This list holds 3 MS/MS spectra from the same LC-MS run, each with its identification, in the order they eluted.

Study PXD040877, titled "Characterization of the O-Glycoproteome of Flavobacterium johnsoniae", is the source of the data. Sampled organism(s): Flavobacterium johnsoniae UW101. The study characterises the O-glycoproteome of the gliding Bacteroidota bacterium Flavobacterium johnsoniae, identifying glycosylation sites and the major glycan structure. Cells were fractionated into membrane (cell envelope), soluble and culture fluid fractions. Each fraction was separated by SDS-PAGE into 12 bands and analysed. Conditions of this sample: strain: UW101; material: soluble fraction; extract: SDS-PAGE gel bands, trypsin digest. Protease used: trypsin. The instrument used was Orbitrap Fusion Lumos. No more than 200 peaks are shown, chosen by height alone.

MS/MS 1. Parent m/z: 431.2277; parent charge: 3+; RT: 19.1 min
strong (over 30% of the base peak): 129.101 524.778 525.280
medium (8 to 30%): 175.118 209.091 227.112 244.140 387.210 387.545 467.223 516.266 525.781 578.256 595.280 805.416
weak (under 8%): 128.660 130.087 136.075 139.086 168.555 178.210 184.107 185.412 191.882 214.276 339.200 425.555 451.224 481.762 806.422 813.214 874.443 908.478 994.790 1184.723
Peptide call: DKSRPIQYER
Est. probability: 99%
Ion assignments: 524.778 (y8(2+)) | 525.280 (y8(2+) M+1) | 805.416 (y6) | 525.781 (y8(2+) M+2) | 175.118 (y1) | 467.223 (y3) | 516.266 (y8-NH3(2+)) | 244.140 (int. SR) | 595.280 (y4) | 578.256 (y4-NH3) | 806.422 (y6 M+1) | 339.200 (int. PIQ) | 425.555 (parent-NH3(3+)) | 136.075 (Imm-Y)

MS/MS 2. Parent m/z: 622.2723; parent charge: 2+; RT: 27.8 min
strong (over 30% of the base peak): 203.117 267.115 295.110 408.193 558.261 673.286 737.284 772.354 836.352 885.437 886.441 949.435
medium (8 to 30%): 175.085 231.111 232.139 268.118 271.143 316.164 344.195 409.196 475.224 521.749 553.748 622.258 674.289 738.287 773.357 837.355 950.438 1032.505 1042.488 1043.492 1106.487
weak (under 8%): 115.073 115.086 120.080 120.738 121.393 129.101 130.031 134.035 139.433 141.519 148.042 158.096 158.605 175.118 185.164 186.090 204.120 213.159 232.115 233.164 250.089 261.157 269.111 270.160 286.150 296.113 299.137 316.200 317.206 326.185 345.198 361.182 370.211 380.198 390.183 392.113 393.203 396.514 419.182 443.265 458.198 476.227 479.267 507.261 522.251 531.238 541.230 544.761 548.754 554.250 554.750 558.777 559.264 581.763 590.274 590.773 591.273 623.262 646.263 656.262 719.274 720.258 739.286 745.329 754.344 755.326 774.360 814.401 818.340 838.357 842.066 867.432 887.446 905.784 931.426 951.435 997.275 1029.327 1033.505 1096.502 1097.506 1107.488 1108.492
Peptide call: M[+15.9949]FLVDM[+15.9949]NEGR
Est. probability: 99%
Ion assignments: 267.115 (a2) | 772.354 (y7-CH4SO) | 408.193 (b3) | 836.352 (y7) | 885.437 (y8-CH4SO) | 737.284 (y6) | 673.286 (y6-CH4SO) | 295.110 (b2) | 949.435 (y8) | 558.261 (y5-CH4SO) | 886.441 (y8-CH4SO M+1) | 344.195 (b3-CH4SO) | 837.355 (y7 M+1) | 773.357 (y7-CH4SO M+1) | 950.438 (y8 M+1) | 232.139 (y2) | 738.287 (y6 M+1) | 674.289 (y6-CH4SO M+1) | 409.196 (b3 M+1) | 1032.505 (y9-CH4SO) | 231.111 (b2-CH4SO) | 475.224 (y4) | 268.118 (a2 M+1) | 390.183 (b3-H2O) | 1096.502 (y9) | 296.113 (b2 M+1) | 1033.505 (y9-CH4SO M+1) | 590.274 (parent-CH4SO(2+)) | 559.264 (y5-CH4SO M+1) | 1097.506 (y9 M+1) | 175.118 (y1) | 590.773 (parent-CH4SO(2+) M+1) | 361.182 (y3) | 951.435 (y8 M+2) | 120.080 (Imm-F) | 345.198 (b3-CH4SO M+1) | 185.164 (int. LV-CO) | 818.340 (y7-H2O) | 838.357 (y7 M+2) | 887.446 (y8-CH4SO M+2) | 739.286 (y6 M+2) | 774.360 (y7-CH4SO M+2) | 380.198 (a3) | 719.274 (y6-H2O) | 479.267 (a4) | 507.261 (b4) | 443.265 (b4-CH4SO) | 931.426 (y8-H2O) | 261.157 (int. FL) | 458.198 (y4-NH3) | 233.164 (int. FL-CO) | 548.754 (y9(2+)) | 720.258 (y6-NH3) | 232.115 (b2-CH4SO M+1) | 591.273 (parent-CH4SO(2+) M+2) | 476.227 (y4 M+1) | 213.159 (int. LV)

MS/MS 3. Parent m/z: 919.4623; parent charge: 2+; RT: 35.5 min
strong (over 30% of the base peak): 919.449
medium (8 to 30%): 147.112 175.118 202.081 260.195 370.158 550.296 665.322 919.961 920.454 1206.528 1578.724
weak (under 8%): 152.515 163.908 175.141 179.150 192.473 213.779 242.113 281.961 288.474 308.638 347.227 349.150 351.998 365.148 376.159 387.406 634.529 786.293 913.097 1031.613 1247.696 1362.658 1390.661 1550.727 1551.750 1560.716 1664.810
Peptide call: SNFNEESLRELATSIK
Est. probability: 90%
Ion assignments: 202.081 (b2) | 147.112 (y1) | 1578.724 (b14) | 260.195 (y2) | 1206.528 (b10) | 1550.727 (a14) | 347.227 (y3) | 1560.716 (b14-H2O) | 349.150 (b3) | 1390.661 (b12) | 376.159 (int. NFN) | 1362.658 (a12)